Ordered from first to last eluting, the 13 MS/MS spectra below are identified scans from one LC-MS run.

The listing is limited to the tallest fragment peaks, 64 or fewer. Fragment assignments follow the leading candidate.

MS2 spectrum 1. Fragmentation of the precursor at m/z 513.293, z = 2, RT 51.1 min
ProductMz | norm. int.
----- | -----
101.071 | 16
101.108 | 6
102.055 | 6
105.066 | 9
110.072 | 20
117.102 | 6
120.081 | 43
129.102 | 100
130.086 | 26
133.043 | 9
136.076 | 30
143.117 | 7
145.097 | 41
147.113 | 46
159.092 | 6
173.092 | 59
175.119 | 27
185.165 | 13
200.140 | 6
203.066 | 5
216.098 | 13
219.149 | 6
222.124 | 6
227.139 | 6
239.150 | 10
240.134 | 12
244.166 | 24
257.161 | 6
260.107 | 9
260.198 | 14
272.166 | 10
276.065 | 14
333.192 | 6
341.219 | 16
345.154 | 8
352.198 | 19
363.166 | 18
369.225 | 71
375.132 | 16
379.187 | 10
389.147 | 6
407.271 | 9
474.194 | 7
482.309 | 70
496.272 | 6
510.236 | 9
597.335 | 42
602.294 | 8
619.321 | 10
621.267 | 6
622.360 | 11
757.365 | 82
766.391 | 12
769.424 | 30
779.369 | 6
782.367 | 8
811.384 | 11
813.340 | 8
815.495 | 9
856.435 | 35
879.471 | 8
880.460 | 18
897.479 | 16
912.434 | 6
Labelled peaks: 147.11: y1+, 260.20: y2+, 407.27: y3+, 622.36: y5+, 769.42: y6+, 897.48: y7+, 257.16: b2+, 619.32: b5+, 766.39: b6+, 879.47: b7+, 129.10: y1-H2O+, 130.09: y1-NH3+, 880.46: y7-NH3+, 239.15: b2-H2O+, 240.13: b2-NH3+, 602.29: b5-NH3+, 101.11: a1+, 345.15: int. QFS-H2O, 363.17: int. QFS, 510.24: int. FSQF, 101.07: Imm-Q, 120.08: Imm-F
Best hit: KQFSQFIK, firm
PTMs: none; Calculated mass: 1024.5706 Da; Explained intensity: 36%

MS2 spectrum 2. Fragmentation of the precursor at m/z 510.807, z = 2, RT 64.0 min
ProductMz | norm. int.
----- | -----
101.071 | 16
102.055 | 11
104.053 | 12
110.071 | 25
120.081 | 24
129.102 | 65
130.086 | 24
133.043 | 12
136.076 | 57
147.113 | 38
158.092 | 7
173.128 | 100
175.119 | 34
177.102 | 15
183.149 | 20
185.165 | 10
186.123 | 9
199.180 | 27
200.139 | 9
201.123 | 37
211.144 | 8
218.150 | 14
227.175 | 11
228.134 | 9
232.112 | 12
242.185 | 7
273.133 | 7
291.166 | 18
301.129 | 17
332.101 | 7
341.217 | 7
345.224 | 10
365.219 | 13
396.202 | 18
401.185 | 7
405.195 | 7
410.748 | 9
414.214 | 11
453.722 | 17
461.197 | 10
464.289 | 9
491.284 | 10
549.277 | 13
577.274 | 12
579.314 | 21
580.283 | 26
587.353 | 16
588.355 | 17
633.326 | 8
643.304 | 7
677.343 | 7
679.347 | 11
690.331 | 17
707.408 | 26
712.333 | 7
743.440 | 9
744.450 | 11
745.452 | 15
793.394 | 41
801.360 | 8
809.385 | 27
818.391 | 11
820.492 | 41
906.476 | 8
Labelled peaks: 147.11: y1+, 218.15: y2+, 365.22: y3+, 464.29: y4+, 579.31: y5+, 707.41: y6+, 820.49: y7+, 410.75: y7++, 201.12: b2+, 129.10: y1-H2O+, 130.09: y1-NH3+, 200.14: y2-H2O+, 173.13: a2+, 120.08: Imm-F
Best hit: TVLKDVFAK, firm
PTMs: none; Calculated mass: 1019.6015 Da; Explained intensity: 37%
Likely also present: C(cam)NGVLEGIR (2+), giving 175.12: y1+, 332.10: b3+, 345.22: y3+, 587.35: y5+, 743.44: y7+

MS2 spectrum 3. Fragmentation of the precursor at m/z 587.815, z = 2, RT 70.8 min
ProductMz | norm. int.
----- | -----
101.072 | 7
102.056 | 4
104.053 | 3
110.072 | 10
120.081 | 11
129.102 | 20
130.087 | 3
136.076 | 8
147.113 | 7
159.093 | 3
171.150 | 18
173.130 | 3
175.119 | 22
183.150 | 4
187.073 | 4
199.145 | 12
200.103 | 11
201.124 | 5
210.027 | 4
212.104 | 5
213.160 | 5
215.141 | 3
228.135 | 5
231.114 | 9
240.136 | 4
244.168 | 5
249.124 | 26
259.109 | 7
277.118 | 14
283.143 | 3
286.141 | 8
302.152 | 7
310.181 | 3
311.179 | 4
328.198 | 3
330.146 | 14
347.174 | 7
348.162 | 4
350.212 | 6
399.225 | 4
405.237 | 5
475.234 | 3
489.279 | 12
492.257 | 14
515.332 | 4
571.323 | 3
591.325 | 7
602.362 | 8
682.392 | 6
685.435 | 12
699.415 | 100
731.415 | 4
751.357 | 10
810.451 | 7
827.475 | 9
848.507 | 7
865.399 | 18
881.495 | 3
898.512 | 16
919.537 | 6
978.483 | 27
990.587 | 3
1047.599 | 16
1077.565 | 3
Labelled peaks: 175.12: y1+, 489.28: y4+, 602.36: y5+, 699.42: y6+, 350.21: y6++, 827.48: y7+, 898.51: y8+, 277.12: b2+, 682.39: y6-NH3+, 810.45: y7-NH3+, 405.24: y7-H2O++, 259.11: b2-H2O+, 330.15: b3-H2O+, 102.06: a1+, 249.12: a2+, 173.13: int. LS-CO, 200.10: int. AQ, 201.12: int. LS, 228.14: int. VQ, 347.17: int. FAQ, 101.07: Imm-Q, 120.08: Imm-F
Best hit: EFAQPLSVQR, firm
PTMs: none; Calculated mass: 1173.6142 Da; Explained intensity: 50%
Likely also present: VVLNC(cam)VGPYR (2+), giving 199.15: b2+, 492.26: y4+, 591.33: y5+, 751.36: y6+, 865.40: y7+, 978.48: y8+

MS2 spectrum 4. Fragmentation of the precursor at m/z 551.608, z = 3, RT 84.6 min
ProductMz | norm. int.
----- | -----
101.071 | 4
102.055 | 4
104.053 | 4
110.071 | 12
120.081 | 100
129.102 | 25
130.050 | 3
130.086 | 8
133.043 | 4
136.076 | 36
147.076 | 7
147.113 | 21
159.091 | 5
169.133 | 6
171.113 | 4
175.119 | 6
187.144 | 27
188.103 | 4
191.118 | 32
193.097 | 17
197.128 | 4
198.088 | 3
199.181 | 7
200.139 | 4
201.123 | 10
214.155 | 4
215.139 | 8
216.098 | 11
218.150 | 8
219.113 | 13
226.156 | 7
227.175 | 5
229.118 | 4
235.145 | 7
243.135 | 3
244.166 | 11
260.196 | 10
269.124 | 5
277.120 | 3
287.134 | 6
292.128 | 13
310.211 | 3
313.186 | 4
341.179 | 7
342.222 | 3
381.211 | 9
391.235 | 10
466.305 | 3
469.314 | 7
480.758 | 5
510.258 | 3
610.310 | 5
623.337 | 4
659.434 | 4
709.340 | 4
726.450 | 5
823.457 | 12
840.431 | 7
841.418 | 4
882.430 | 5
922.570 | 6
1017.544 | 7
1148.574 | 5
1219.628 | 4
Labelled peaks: 147.11: y1+, 218.15: y2+, 381.21: y3+, 510.26: y4+, 623.34: y5+, 1148.57: y10+, 1219.63: y11+, 610.31: y11++, 219.11: b2+, 129.10: y1-H2O+, 130.09: y1-NH3+, 200.14: y2-H2O+, 201.12: y2-NH3+, 709.34: b13-H2O++, 191.12: a2+, 188.10: int. NT-CO, 198.09: int. NT-H2O, 199.18: int. LL-CO, 215.14: int. LE-CO, 216.10: int. NT, 227.18: int. LL, 243.14: int. LE, 269.12: int. ANT-H2O, 287.13: int. ANT, 102.06: Imm-E, 104.05: Imm-M, 110.07: Imm-H, 120.08: Imm-F, 136.08: Imm-Y
Best hit: FANTAM(ox)GHALLEYAK, good
PTMs: oxidation on M6; Calculated mass: 1651.8028 Da; Explained intensity: 61%

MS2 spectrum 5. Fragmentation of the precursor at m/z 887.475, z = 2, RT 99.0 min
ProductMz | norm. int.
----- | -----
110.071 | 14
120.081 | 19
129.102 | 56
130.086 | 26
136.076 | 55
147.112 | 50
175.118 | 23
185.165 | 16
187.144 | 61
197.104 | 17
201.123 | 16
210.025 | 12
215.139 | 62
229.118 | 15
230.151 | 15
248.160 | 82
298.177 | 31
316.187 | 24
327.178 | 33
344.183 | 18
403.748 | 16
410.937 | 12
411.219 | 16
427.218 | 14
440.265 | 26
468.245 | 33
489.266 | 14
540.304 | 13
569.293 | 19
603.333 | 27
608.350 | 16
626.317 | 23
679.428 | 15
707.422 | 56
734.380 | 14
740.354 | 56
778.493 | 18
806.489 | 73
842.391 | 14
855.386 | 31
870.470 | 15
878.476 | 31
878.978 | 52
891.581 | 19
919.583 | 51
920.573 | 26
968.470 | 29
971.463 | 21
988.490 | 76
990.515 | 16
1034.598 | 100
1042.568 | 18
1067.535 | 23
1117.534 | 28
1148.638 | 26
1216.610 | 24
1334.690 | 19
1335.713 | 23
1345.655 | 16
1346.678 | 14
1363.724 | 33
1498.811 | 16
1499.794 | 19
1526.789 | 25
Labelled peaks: 147.11: y1+, 248.16: y2+, 411.22: y3+, 468.25: y4+, 569.29: y5+, 626.32: y6+, 740.35: y7+, 855.39: y8+, 968.47: y9+, 1067.54: y10+, 1334.69: y13+, 327.18: b3+, 440.27: b4+, 608.35: b6+, 707.42: b7+, 806.49: b8+, 403.75: b8++, 919.58: b9+, 1034.60: b10+, 1148.64: b11+, 603.33: b12++, 1363.72: b14+, 1526.79: b15+, 129.10: y1-H2O+, 130.09: y1-NH3+, 230.15: y2-H2O+, 679.43: a7+, 778.49: a8+, 891.58: a9+, 878.48: precursor-H2O++, 878.98: precursor-NH3++, 201.12: int. ID-CO, 229.12: int. ID, 136.08: Imm-Y
Best hit: (ac)-AGRLPAVVIDNGTGYTK, firm
PTMs: acetylation on the N-terminus; Calculated mass: 1772.9421 Da; Explained intensity: 63%

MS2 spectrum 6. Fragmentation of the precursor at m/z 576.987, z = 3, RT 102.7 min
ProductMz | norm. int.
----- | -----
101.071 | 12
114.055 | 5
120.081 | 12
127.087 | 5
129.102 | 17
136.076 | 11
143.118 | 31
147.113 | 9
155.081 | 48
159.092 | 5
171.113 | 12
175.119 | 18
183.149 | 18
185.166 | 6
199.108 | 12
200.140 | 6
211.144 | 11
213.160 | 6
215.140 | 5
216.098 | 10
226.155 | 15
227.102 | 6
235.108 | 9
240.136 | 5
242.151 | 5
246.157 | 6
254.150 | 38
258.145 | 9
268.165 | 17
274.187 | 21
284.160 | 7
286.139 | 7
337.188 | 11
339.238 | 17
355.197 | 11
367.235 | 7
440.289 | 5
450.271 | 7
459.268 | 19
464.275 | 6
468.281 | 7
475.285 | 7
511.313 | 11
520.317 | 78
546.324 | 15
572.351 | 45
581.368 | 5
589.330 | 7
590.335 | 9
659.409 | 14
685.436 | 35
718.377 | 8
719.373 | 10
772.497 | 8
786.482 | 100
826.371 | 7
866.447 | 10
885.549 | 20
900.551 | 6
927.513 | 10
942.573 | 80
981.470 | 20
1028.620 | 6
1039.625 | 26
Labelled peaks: 147.11: y1+, 475.29: y4+, 546.32: y5+, 659.41: y6+, 772.50: y7+, 900.55: y8+, 1028.62: y9+, 114.06: b1+, 129.10: y1-H2O+, 101.07: Imm-Q
Best hit: (ac)-ASQTTGIQQLLAAEKK, good
PTMs: acetylation on the N-terminus; Calculated mass: 1727.9418 Da; Explained intensity: 10%

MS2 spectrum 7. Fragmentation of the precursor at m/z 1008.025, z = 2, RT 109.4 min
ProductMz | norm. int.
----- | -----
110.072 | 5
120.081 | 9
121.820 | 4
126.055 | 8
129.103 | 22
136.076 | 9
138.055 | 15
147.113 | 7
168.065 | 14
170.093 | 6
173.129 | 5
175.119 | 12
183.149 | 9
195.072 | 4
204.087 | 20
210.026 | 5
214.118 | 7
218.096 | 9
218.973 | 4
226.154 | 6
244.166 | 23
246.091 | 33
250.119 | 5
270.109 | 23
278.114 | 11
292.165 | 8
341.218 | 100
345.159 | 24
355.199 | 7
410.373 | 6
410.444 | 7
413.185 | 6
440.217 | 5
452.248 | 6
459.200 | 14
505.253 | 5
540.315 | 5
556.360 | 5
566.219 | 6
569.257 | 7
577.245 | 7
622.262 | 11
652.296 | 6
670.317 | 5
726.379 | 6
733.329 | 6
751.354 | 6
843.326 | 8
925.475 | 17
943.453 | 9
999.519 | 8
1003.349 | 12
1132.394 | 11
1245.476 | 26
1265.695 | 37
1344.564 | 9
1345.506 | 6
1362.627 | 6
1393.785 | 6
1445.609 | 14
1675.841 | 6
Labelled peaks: 147.11: y1+, 244.17: y2+, 341.22: y3+, 540.32: y5+, 1265.70: y11+, 1393.79: y12+, 246.09: b2+, 345.16: b3+, 459.20: b4+, 622.26: b5+, 129.10: y1-H2O+, 226.15: y2-H2O+, 452.25: y4-NH3+, 733.33: b6-NH3+, 218.10: a2+, 999.52: precursor-NH3++, 214.12: int. VN, 250.12: int. NY-CO, 278.11: int. NY, 292.17: int. YK, 413.19: int. PWE, 726.38: int. PWESLI, 136.08: Imm-Y
Best hit: NMVNYKPWESLIAQPPK, firm
PTMs: none; Calculated mass: 2014.0346 Da; Explained intensity: 52%

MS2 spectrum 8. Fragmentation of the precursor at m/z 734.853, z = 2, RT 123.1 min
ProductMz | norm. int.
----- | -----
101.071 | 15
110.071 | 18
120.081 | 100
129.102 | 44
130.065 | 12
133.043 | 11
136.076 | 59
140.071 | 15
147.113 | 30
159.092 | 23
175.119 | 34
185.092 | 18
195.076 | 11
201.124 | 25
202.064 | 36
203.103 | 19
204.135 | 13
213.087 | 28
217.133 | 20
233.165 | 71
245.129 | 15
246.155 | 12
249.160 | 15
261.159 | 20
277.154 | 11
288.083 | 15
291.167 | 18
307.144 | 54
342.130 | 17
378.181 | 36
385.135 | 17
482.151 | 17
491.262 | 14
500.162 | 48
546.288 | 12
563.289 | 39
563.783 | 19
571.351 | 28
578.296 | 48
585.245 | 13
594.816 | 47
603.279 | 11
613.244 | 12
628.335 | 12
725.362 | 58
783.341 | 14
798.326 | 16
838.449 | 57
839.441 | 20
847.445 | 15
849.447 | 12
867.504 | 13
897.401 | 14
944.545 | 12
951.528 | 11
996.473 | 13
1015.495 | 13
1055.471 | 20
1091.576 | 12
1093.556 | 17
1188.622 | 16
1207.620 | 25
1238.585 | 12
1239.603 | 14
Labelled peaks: 147.11: y1+, 307.14: y2+, 378.18: y3+, 491.26: y4+, 578.30: y5+, 725.36: y6+, 838.45: y7+, 951.53: y8+, 129.10: y1-H2O+, 213.09: b2-H2O+, 385.14: b4-H2O+, 500.16: b5-H2O+, 613.24: b6-H2O+, 203.10: a2+, 288.08: int. GDD, 120.08: Imm-F, 133.04: Imm-C(cam)
Best hit: ETGDDILFSLAC(cam)K, firm
PTMs: carbamidomethylation on C12; Calculated mass: 1467.6915 Da; Explained intensity: 39%
Likely also present: WSAQKDWIPPFDAVGTISGK (3+), giving 204.14: y2+, 291.17: y3+, 1015.50: b8+, 1091.58: y11+, 1188.62: y12+

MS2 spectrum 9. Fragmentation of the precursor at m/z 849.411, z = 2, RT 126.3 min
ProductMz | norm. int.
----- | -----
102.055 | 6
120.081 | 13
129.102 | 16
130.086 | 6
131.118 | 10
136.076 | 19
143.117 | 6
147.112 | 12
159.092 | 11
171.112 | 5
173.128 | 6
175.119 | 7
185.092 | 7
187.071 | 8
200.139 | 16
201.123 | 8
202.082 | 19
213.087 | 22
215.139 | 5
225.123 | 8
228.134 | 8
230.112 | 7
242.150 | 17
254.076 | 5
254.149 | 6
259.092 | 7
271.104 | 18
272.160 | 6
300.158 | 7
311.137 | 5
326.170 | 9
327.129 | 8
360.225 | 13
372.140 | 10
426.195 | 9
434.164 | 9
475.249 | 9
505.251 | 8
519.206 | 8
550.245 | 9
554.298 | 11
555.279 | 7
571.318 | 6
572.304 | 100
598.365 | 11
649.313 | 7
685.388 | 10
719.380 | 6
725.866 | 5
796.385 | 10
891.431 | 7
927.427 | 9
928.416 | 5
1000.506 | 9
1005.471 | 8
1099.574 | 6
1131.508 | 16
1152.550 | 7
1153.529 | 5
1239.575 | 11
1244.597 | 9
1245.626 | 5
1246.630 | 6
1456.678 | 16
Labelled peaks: 147.11: y1+, 550.25: y5+, 649.31: y6+, 796.39: y7+, 927.43: y8+, 1131.51: y10+, 1244.60: y11+, 1456.68: y13+, 242.15: b2+, 129.10: y1-H2O+, 130.09: y1-NH3+, 225.12: b2-NH3+, 120.08: Imm-F
Best hit: IQPDIGFMFVNSSDK, firm
PTMs: none; Calculated mass: 1696.8131 Da; Explained intensity: 22%

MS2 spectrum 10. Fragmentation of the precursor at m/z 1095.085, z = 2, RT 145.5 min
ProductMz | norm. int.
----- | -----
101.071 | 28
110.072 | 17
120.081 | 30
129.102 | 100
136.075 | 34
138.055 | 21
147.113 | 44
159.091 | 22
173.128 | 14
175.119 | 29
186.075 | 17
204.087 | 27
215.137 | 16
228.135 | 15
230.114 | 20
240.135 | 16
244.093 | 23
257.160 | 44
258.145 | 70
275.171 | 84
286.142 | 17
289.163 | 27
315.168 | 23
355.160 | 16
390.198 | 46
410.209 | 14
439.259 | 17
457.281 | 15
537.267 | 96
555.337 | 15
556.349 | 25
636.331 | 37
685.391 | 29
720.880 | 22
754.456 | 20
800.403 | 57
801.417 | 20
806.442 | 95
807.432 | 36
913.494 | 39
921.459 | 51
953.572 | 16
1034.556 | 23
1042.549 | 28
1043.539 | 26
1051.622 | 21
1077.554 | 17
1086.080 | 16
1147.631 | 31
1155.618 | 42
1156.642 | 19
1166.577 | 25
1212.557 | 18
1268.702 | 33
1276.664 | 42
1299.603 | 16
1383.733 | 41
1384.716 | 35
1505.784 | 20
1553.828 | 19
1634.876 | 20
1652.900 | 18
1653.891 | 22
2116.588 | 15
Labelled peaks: 147.11: y1+, 275.17: y2+, 390.20: y3+, 537.27: y4+, 636.33: y5+, 806.44: y7+, 921.46: y8+, 1034.56: y9+, 1147.63: y10+, 1276.66: y11+, 457.28: b5+, 556.35: b6+, 685.39: b7+, 800.40: b8+, 913.49: b9+, 1042.55: b10+, 1155.62: b11+, 1268.70: b12+, 1383.73: b13+, 720.88: b14++, 1553.83: b15+, 1652.90: b16+, 129.10: y1-H2O+, 257.16: y2-H2O+, 258.15: y2-NH3+, 439.26: b5-H2O+, 1634.88: b16-H2O+, 1086.08: precursor-H2O++, 228.14: int. LGG, 244.09: int. DQ, 315.17: int. GGTV, 101.07: Imm-Q, 120.08: Imm-F, 1653.89: b16+ 13C
Best hit: KLGGTVEDIELIDGLVFDQK, firm
PTMs: none; Calculated mass: 2188.1627 Da; Explained intensity: 68%

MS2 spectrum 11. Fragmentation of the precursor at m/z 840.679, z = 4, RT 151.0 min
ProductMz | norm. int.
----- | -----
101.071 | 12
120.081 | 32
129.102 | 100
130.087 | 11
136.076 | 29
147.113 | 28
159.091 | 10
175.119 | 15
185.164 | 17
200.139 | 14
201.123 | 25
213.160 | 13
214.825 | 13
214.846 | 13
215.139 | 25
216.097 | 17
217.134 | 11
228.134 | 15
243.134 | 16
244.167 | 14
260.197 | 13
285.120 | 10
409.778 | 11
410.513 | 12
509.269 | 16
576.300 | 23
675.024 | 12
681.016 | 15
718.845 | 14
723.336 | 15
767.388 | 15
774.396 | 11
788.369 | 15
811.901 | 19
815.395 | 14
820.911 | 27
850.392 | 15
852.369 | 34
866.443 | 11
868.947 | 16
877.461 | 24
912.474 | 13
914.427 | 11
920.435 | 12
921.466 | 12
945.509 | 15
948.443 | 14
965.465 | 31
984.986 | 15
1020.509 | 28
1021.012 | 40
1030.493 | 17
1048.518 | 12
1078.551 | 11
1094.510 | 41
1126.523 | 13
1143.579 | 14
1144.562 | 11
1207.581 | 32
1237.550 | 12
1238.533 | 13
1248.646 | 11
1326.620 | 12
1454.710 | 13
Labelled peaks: 147.11: y1+, 260.20: y2+, 576.30: y5+, 723.34: y6+, 852.37: y7+, 965.47: y8+, 1094.51: y9+, 1207.58: y10+, 213.16: b2+, 820.91: b15++, 877.46: b16++, 984.99: b18++, 1020.51: b19++, 129.10: y1-H2O+, 130.09: y1-NH3+, 948.44: y8-NH3+, 811.90: b15-H2O++, 868.95: b16-NH3++, 912.47: b17-NH3++, 185.16: a2+, 509.27: int. PPGEK, 101.07: Imm-Q, 120.08: Imm-F, 1021.01: b19++ 13C
Best hit: IVKPPGEKPDEFESSISQALLELEM(ox)NSDLK, good
PTMs: oxidation on M25; Calculated mass: 3358.6854 Da; Explained intensity: 52%

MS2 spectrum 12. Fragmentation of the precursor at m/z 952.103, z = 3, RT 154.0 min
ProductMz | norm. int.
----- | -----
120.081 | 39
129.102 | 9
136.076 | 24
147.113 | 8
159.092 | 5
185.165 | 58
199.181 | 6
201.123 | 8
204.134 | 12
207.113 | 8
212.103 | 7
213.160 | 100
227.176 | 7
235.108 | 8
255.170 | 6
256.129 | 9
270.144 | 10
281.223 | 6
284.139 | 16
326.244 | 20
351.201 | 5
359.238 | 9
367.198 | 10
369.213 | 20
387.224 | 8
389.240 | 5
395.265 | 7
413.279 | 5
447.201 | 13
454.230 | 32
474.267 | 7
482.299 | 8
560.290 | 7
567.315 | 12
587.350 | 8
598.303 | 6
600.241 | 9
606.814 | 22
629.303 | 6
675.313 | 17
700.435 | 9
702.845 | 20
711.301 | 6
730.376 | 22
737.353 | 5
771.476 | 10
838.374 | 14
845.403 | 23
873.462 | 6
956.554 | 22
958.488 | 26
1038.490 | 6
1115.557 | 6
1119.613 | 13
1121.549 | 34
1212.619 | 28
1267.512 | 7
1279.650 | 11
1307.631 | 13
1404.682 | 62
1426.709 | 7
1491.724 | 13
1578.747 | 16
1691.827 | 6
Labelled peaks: 147.11: y1+, 389.24: y3+, 873.46: y7+, 1115.56: y9+, 1212.62: y10+, 606.81: y10++, 600.24: b6+, 129.10: y1-H2O+, 598.30: y10-NH3++, 120.08: Imm-F, 136.08: Imm-Y
Best hit: DC(cam)GPGLGYLNDFDFAPNQNQELLEK, good
PTMs: carbamidomethylation on C2; Calculated mass: 2853.2916 Da; Explained intensity: 17%
Likely also present: VLLSSPWYLDYISYGK (2+), giving 204.13: y2+, 213.16: b2+, 326.24: b3+, 367.20: y3+, 454.23: y4+, 567.32: y5+, 730.38: y6+, 845.40: y7+, 958.49: y8+, 1121.55: y9+, 1307.63: y10+, 1404.68: y11+, 1578.75: y13+, 1691.83: y14+

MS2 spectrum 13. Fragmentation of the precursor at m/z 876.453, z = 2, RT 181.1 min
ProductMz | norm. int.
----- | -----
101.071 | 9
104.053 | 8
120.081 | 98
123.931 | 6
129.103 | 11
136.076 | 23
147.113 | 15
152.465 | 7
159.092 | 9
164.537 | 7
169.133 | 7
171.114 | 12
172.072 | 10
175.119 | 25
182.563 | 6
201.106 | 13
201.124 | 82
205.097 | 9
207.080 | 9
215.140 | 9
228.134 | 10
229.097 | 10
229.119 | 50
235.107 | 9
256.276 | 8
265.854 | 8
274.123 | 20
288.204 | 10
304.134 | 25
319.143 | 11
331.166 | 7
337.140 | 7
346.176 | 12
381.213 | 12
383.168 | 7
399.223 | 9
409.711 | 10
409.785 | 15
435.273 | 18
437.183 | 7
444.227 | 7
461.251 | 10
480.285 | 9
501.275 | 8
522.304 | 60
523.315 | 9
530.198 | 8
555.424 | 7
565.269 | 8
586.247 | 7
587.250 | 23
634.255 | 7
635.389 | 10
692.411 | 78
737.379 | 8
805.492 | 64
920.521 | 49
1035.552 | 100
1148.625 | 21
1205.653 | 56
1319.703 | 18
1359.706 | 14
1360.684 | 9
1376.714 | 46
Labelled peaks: 175.12: y1+, 288.20: y2+, 435.27: y3+, 522.30: y4+, 635.39: y5+, 692.41: y6+, 805.49: y7+, 920.52: y8+, 1035.55: y9+, 1148.63: y10+, 1205.65: y11+, 1319.70: y12+, 1376.71: y13+, 229.12: b2+, 1359.71: y13-NH3+, 587.25: b6-NH3+, 201.12: a2+, 171.11: int. GL, 172.07: int. GN, 205.10: int. FG, 235.11: int. SF, 319.14: int. FGN, 399.22: int. DLGI, 120.08: Imm-F
Best hit: DLFGNGLDDLGISFLR, firm
PTMs: none; Calculated mass: 1750.8890 Da; Explained intensity: 69%

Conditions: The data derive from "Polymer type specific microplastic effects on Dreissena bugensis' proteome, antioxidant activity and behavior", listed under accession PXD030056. Organism: Dreissena rostriformis bugensis. Recorded for this sample: material: digestive gland. The digesting enzyme was trypsin. Acquisition was done on Q Exactive HF-X.